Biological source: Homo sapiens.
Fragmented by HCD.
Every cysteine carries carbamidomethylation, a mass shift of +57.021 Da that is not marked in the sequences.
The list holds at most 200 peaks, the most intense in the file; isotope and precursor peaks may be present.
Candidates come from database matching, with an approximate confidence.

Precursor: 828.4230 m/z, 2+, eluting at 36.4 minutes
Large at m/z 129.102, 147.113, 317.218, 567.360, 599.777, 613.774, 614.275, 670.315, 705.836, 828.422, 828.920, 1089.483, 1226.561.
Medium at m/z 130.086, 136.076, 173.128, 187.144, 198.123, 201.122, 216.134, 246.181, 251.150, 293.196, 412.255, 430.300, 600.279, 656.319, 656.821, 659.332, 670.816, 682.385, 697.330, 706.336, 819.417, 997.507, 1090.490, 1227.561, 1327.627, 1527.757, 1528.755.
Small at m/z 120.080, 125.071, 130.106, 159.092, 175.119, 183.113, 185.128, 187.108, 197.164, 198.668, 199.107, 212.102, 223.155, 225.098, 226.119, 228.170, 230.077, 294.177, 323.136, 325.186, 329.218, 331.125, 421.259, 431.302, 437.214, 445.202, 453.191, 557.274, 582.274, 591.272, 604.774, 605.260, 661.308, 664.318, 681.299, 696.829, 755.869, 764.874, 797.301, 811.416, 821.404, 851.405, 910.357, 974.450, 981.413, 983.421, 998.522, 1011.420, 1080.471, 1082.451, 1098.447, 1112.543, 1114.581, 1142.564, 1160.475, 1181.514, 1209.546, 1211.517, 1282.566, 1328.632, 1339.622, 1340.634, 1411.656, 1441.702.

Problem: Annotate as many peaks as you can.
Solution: y1-H2O+ at 129.102, b10++ at 613.774, precursor++ at 828.422, b9+ at 1089.483, y1+ at 147.113, b12++ at 705.836, y3+ at 317.218, precursor++ 13C at 828.920, b11++ at 670.315, b10++ 13C at 614.275, y5+ at 567.360, y8+ at 997.507, y1-NH3+ at 130.086, y2+ at 246.181, b11++ 13C at 670.816, b12++ 13C at 706.336, y11+ at 1327.627, b6+ at 659.332, y13+ at 1527.757, b12-NH3++ at 697.330, internal-SL-CO at 173.128, precursor-H2O++ at 819.417, b9+ 13C at 1090.490, y13+ 13C at 1528.755, b2+ at 216.134, y4+ at 430.300, internal-HL at 251.150, internal-SL at 201.122, b4-H2O+ at 412.255, b2-H2O+ at 198.123, y6+ at 682.385, b10-NH3++ at 605.260, b11-H2O++ at 661.308, y11+ 13C at 1328.632, b10-H2O++ at 604.774, b11+ at 1339.622, b12-H2O++ at 696.829, internal-LA at 185.128, y10-NH3+ at 1209.546, b8+ at 974.450, y13-NH3++ at 755.869, y11++ at 664.318, b3+ at 329.218, internal-DHLA at 437.214, internal-TND at 331.125, internal-SL-H2O at 183.113, y9+ at 1112.543, W immonium at 159.092, b11+ 13C at 1340.634, y4+ 13C at 431.302, b2-NH3+ at 199.107, internal-HL-CO at 223.155, y1-H2O+ 13C at 130.106, internal-ND at 230.077, y2-H2O+ at 228.170

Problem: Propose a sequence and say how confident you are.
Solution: KSLTNDWEDHLAVK (prob. 99%)

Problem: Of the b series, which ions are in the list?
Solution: b2, b3, b6, b8, b9, b10, b11 and b12.